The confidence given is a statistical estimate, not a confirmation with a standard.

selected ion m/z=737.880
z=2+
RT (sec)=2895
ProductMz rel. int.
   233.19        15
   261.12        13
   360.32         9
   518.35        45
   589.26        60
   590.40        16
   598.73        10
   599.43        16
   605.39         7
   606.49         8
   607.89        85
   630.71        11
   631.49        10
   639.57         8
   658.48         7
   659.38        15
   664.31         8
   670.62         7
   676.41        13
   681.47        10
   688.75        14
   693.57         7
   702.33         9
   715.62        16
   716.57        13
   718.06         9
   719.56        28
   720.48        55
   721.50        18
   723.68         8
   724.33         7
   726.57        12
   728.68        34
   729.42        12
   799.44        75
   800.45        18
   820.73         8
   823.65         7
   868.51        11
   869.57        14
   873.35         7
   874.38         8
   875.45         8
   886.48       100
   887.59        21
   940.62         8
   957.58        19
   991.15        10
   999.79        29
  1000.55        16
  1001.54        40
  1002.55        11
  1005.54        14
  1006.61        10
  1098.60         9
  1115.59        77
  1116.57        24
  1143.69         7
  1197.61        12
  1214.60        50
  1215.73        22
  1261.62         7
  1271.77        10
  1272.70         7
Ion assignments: 518.35 is y5 | 589.26 is y6 | 702.33 is y7 | 799.44 is y8 | 886.48 is y9 | 1001.54 is y10 | 1115.59 is y11 | 1214.60 is y12 | 607.89 is y12²⁺ | 664.31 is y13²⁺ | 261.12 is b2 | 360.32 is b3 | 676.41 is b6 | 957.58 is b9 | 1271.77 is b12 | 1197.61 is y12-NH3 | 658.48 is b6-H2O | 659.38 is b6-NH3 | 233.19 is a2 | 868.51 is b8-H2O or y9-H2O | 728.68 is p-H2O²⁺ | 590.40 is y6 isotope | 800.45 is y8 isotope | 887.59 is y9 isotope | 1002.55 is y10 isotope | 1116.57 is y11 isotope | 1215.73 is y12 isotope | 1272.70 is b12 isotope
Sequence: FIVNDSPLAGQEGK (0.99)
Modified residues: none; Chemical formula: C65H103N17O22; Matched intensity: 65%; Observed mass: 1473.745 Da; Order taken from the database: G10-E12, G13-K14

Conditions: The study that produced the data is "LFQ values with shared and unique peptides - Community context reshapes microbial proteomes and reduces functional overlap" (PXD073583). Synthetic consortia of gut-derived bacteria were grown as single cultures, pairwise cultures and four-member communities in YCFA medium with wheat straw fiber or fructose as the carbon source. Proteomes of cell pellets and supernatants were profiled to test how community partners, versus carbon source, shape each species' protein abundance and functional overlap. Conditions of this sample: medium: YCFA medium. Protease for the digest: trypsin. Note that fragmentation was by CID. Low-resolution MS/MS; allow 0.5 m/z on fragment masses.